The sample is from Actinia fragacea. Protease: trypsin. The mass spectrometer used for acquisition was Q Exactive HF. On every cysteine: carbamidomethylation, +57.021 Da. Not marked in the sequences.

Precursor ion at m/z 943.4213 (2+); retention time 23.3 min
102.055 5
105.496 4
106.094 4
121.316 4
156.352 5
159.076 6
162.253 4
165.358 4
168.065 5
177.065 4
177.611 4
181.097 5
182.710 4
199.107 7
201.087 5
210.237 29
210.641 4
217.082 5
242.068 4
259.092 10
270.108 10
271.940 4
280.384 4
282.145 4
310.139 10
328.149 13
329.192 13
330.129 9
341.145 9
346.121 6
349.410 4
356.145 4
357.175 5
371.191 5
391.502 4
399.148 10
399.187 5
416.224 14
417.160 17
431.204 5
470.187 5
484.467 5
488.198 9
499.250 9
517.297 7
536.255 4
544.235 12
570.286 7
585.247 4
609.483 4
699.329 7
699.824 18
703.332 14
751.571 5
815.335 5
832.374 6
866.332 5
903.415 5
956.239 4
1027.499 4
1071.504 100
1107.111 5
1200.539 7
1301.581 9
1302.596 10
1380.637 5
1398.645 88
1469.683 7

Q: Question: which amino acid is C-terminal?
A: It is arginine (R).

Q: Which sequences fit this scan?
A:
  ASEEAPTEPAAETGESPGR | very high

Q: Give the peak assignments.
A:
1071.504	y(11)
1398.645	y(14)
699.824	y(14)^2+
417.160	b(4)
703.332	y(7)
416.224	y(4)
328.149	int PTE
329.192	y(3)
270.108	b(3)-H2O
310.139	int PTE-H2O
259.092	int EE
399.148	b(4)-H2O
1301.581	y(13)
330.129	int EEA
488.198	b(5)
1200.539	y(12)
199.107	int PT
1469.683	y(15)
346.121	int SEE
832.374	y(8)
159.076	b(2)
181.097	int PT-H2O
1380.637	y(14)-H2O
102.055	imm(E)
815.335	b(8)
470.187	b(5)-H2O
399.187	int EAPT
217.082	int SE
201.087	int EA
903.415	y(9)
585.247	b(6)
536.255	y(11)^2+

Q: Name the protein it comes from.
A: Protein phosphatase 1 regulatory subunit 12B-like (LOC116303721, A0A6P8IQ22, Actinia tenebrosa), residues 85 to 103.

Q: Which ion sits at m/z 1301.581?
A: The annotation at m/z 1301.581 is y(13), which stands for the last 13 residues (TEPAAETGESPGR), charge 1+.

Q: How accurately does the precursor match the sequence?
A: The deviation from the calculated m/z of 943.4241 is -3.0 ppm.